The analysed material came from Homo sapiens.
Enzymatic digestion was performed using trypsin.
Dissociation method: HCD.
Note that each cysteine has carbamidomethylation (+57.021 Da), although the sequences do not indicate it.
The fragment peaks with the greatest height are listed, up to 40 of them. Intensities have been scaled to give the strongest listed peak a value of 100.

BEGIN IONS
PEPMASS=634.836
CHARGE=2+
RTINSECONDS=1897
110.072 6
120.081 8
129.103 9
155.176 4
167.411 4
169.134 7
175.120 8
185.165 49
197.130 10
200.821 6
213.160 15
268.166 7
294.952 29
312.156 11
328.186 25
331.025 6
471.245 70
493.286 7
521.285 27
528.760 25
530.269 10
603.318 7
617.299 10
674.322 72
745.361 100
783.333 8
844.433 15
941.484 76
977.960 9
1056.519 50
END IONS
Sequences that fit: no peptide assigned
Measured neutral mass: 1267.657 Da